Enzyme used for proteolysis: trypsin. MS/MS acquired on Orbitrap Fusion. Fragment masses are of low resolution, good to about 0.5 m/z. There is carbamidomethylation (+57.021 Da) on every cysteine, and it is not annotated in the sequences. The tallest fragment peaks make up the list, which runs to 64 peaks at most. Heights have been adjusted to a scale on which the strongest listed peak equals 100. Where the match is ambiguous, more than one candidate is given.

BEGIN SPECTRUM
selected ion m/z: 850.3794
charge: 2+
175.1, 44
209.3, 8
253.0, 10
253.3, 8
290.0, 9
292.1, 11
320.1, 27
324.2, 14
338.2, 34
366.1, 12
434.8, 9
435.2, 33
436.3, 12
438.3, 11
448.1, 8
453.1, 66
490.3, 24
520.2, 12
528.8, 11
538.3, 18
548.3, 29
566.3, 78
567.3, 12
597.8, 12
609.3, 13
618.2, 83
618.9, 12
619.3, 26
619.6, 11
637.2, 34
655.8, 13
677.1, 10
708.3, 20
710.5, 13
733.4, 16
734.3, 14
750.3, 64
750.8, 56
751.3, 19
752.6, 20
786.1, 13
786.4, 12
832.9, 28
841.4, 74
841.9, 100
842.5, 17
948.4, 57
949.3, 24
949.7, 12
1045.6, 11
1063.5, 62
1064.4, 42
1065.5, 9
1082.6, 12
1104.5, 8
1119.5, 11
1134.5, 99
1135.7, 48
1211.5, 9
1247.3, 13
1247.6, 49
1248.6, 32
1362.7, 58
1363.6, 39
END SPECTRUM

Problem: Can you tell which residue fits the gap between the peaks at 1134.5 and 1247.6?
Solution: The gap equals 113.1 and corresponds to leucine or isoleucine (L/I), which has a residue mass of 113.1.

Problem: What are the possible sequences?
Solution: EAHDLADSQDGASIDR (0.99)

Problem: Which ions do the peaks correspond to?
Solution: y11 1134.5 | y6 618.2 | b5 566.3 | parent-H2O 2+ 841.4 | b4 453.1 | y14 2+ 750.3 | y10 1063.5 | y13 1362.7 | y9 948.4 | y12 1247.6 | y11 isotope 1135.7 | y1 175.1 | y10 isotope 1064.4 | y13 isotope 1363.6 | b6 637.2 | b3 338.2 | b4-H2O 435.2 | y12 isotope 1248.6 | b5-H2O 548.3 | b3-H2O 320.1 | y4 490.3 | y9 isotope 949.3 | a5 538.3 | y7 733.4 | a6 609.3 | y15 2+ 786.1 | b10 1082.6 | b4-H2O isotope 436.3 | b5 isotope 567.3 | y2 290.0

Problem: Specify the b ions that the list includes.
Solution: b3, b4, b5, b6 and b10.

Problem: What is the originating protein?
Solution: Beta-glucosidase 23 (BGLU23, Q9SR37), residues 278 to 293; number of other genes with the same peptide: 2.